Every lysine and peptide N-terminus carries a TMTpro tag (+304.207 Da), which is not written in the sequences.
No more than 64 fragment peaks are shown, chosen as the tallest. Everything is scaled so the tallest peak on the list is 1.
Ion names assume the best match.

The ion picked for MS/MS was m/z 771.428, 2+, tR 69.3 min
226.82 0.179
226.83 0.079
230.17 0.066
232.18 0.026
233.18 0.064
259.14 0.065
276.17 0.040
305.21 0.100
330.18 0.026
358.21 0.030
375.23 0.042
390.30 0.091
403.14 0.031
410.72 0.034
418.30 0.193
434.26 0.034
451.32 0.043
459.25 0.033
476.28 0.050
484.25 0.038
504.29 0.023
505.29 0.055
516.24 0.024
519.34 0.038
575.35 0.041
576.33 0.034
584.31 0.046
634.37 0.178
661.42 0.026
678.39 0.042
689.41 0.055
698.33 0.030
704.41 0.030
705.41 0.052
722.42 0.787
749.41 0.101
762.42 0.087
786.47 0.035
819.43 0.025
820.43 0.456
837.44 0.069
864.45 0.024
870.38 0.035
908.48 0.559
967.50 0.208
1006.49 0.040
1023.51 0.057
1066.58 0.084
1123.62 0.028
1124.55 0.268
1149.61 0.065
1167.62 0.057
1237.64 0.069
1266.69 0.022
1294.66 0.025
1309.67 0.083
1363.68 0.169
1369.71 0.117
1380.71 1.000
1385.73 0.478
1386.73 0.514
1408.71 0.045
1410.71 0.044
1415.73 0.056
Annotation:
* 276.17 = y2 +TR
* 375.23 = y3 +V
* 476.28 = y4 +T
* 575.35 = y5 +V
* 722.42 = y6 +F
* 837.44 = y7 +D
* 908.48 = y8 +A
* 1023.51 = y9 +D
* 1124.55 = y10 +T
* 418.30 = b1 +L
* 519.34 = b2 +T
* 634.37 = b3 +D
* 705.41 = b4 +A
* 820.43 = b5 +D
* 967.50 = b6 +F
* 1066.58 = b7 +V
* 1167.62 = b8 +T
* 1266.69 = b9 +V
* 259.14 = y2-NH3
* 358.21 = y3-NH3
* 459.25 = y4-NH3
* 704.41 = y6-H2O
* 819.43 = y7-H2O
* 1006.49 = y9-NH3
* 1149.61 = b8-H2O
* 390.30 = a1
* 762.42 = prec-H2O²⁺
* 403.14 = internal-TDAD
* 305.21 = intact tag
Top candidate: LTDADFVTVTR
Confidence in the match: 99%
Next best: none in contention
Elemental formula: C62[13C]7H113N15[15N]2O22; Intensity explained: 50%; Bond coverage: 9 of 10; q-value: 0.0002; Protein match: Type 2 DNA topoisomerase 6 subunit B (top6B, Q6MJB6); Organism: Bdellovibrio bacteriovorus; Observed mass: 1540.841 Da

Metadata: The sample material stems from Bdellovibrio bacteriovorus HD100. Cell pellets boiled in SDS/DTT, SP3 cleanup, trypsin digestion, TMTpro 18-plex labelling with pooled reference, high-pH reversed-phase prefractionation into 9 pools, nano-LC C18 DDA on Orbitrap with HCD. Conditions of this sample: strain: HD100 and K-12 MG1655; material: cell pellet; genotype: wild type; medium: Ca/HEPES buffer. Digestion protease: trypsin. What were the spectra measured on? Orbitrap Fusion Lumos.